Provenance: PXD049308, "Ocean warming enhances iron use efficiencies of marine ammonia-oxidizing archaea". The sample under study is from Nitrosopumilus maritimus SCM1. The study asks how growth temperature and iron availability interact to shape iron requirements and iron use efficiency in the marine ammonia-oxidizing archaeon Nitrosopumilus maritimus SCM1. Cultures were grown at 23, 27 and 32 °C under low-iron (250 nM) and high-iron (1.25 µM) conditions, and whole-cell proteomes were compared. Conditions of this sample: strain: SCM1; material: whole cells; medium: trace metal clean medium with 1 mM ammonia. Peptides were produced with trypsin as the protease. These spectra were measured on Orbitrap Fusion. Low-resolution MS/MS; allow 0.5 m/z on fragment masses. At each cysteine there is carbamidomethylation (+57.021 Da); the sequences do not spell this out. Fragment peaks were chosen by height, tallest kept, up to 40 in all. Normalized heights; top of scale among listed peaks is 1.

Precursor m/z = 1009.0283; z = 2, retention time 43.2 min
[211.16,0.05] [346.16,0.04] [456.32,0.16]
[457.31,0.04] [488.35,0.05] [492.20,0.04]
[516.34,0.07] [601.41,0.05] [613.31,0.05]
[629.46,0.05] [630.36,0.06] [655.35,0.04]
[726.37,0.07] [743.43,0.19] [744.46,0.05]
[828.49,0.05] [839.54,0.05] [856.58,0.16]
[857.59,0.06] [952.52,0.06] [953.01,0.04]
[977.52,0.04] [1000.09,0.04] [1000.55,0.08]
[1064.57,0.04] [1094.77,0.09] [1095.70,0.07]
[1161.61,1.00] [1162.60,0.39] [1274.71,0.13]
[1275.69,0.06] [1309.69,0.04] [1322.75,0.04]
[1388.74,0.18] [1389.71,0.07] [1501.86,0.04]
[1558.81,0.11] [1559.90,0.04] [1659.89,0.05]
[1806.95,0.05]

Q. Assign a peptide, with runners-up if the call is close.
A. LPFTGLNIPSGSEIVMEGR
Reliability: high, 99%

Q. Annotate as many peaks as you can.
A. 1161.61: y11; 1162.60: y11+i; 743.43: b7; 1388.74: y13; 856.58: b8; 1274.71: y12; 1558.81: y15; 726.37: b7-NH3; 1389.71: y13+i; 516.34: b5; 857.59: b8+i; 952.52: y18^2; 1275.69: y12+i; 839.54: b8-NH3; 1659.89: y16; 601.41: a6; 1806.95: y17; 828.49: a8; 488.35: a5; 744.46: b7+i; 629.46: b6; 211.16: b2; 1064.57: y10; 1501.86: y14; 977.52: y9; 1559.90: y15+i; 492.20: y4; 1000.09: precursor-H2O^2

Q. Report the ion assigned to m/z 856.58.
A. The annotation at m/z 856.58 is b8, which stands for the first 8 residues (LPFTGLNI), charge 1+.

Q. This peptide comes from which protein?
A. Anhydromevalonate phosphate decarboxylase (Nmar_1597, A9A615), residues 221 to 239.